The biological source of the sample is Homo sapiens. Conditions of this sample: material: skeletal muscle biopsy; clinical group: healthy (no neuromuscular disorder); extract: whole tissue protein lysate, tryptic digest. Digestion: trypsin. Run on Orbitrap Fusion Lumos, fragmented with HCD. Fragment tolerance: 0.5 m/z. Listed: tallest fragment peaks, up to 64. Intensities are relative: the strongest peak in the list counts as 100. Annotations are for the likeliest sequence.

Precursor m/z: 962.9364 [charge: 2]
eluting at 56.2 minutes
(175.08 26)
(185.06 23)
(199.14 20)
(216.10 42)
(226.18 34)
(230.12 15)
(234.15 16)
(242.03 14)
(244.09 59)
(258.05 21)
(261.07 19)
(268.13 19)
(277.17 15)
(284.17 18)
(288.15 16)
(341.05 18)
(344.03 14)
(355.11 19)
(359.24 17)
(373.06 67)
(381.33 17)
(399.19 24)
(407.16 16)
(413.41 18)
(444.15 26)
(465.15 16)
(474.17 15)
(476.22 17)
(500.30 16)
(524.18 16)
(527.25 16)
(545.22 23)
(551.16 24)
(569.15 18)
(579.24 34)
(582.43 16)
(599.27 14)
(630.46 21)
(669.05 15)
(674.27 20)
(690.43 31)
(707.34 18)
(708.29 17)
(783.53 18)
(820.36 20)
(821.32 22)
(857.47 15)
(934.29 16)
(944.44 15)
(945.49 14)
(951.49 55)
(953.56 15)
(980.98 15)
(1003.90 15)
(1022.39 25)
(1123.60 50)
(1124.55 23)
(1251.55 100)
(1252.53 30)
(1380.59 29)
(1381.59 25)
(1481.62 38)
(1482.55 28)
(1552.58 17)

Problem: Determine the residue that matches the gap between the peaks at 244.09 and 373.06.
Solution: The peaks are 128.97 apart, matching glutamate (E) with residue mass 129.04.

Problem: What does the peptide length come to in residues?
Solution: The peptide has 18 residues.

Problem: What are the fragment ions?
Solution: a2 (216.10) | b2-18 (226.18) | y2 (234.15) | b2 (244.09) | b3-18 (355.11) | b3 (373.06) | b4 (444.15) | y4 (476.22) | b5-18 (527.25) | b5 (545.22) | y5 (579.24) | b6 (674.27) | y6 (707.34) | y7 (820.36) | y8 (951.49) | y9 (1022.39) | y10 (1123.60) | y10 M+1 (1124.55) | y12 (1251.55) | y12 M+1 (1252.53) | y13 (1380.59) | y13 M+1 (1381.59) | y14 (1481.62) | y14 M+1 (1482.55) | y15 (1552.58)

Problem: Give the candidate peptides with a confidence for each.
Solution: NEEATEGATAMLQCELSK 0.99

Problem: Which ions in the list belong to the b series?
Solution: b2, b3, b4, b5 and b6.

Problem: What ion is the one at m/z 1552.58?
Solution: m/z 1552.58, ion y15, the last 15 residues (ATEGATAMLQCELSK), charge 1+.

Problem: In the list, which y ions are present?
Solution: y2, y4, y5, y6, y7, y8, y9, y10, y12, y13, y14 and y15.

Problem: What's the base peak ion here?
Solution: The ion observed at m/z 1251.55 is y12. It represents the last 12 residues (GATAMLQCELSK), charge 1+.